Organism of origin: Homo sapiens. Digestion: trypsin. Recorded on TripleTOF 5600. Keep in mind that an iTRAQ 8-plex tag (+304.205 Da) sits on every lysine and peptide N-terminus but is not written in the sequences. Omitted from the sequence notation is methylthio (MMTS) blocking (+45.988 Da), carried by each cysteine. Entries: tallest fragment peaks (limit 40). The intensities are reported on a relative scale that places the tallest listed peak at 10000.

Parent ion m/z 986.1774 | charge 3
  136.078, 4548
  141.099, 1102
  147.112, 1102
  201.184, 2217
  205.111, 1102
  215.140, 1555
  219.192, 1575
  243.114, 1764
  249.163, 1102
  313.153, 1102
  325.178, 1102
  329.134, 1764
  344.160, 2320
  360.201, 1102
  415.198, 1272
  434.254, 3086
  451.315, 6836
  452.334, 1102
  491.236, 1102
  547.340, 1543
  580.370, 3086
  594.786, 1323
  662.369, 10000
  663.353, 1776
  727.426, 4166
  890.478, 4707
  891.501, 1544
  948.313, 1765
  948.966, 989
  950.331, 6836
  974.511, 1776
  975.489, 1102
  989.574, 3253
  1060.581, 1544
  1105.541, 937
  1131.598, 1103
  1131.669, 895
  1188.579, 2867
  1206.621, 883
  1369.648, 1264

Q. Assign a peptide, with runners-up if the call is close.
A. ELDPTNMTYITNQAAVYFEK (very strong, 99%)

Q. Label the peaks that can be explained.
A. {"136.078": "imm. Y", "215.140": "internal-IT", "313.153": "internal-PTN", "434.254": "b1", "451.315": "y1", "547.340": "b2", "580.370": "y2", "662.369": "b3", "727.426": "y3", "890.478": "y4", "974.511": "b6", "989.574": "y5", "1060.581": "y6", "1105.541": "b7", "1188.579": "b8-H2O", "1206.621": "b8", "1369.648": "b9"}

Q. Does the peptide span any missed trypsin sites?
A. None present.

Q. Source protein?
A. Stress-induced-phosphoprotein 1 (STIP1, P31948), residues 253 to 272.

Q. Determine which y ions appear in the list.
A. y1, y2, y3, y4, y5 and y6.

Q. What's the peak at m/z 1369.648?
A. m/z 1369.648: b9, the first 9 residues (ELDPTNMTY), charge 1+.